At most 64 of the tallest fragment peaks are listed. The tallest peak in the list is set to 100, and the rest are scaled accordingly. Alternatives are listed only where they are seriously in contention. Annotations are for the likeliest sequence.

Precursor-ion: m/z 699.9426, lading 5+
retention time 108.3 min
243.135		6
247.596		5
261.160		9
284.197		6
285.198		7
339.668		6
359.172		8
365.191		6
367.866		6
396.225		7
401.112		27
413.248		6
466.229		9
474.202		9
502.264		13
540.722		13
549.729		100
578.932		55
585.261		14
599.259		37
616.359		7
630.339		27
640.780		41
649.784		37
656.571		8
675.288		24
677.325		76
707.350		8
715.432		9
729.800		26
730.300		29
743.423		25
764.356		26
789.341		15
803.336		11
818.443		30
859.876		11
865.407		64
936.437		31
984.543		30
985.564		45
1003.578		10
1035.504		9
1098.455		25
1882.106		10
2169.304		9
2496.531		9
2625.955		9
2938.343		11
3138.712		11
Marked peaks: 466.229 -> y4, 677.325 -> y6 +PN, 764.356 -> y7 +S, 865.407 -> y8 +T, 936.437 -> y9 +A, 1035.504 -> y10 +V, 365.191 -> b3 +NHI, 1098.455 -> b9, 549.729 -> b9++, 599.259 -> b10++ +V, 649.784 -> b11++ +T, 729.800 -> b12++ +C[+57.0215], 803.336 -> b13++ +F, 859.876 -> b14++ +L, 707.350 -> y14-NH3++, 540.722 -> b9-H2O++, 640.780 -> b11-H2O++, 261.160 -> int FL, 359.172 -> int PNF, 396.225 -> int PGLQ, 474.202 -> int PNFD, 630.339 -> int PHPGLQ, 730.300 -> b12++ isotope
Proposed peptide: NHIHSC[+57.0215]FSDVTC[+57.0215]FLLPHPGLQVATSPNFDGK
Assignment confidence: good
Mods: carbamidomethylation on C6 and carbamidomethylation on C12; Elemental formula: C155H231N43O46S2; Error: +7.6 ppm; Cleavages seen: 13 of 30; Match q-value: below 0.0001; Source protein: Atlastin-3 (Atl3, Q91YH5); Location: 251-281; Observed mass: 3494.677 Da; Residues whose order the peaks leave open: N1-I3, H4-D9, L15-Q21, P26-N27, F28-K31

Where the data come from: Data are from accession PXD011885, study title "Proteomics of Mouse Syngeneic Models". Sample: Mus musculus. Sample details: strain: EL4; tumor type: T cell lymphoma; extract: membrane-enriched fraction. For digestion, trypsin was used. Measured on Q Exactive (HCD).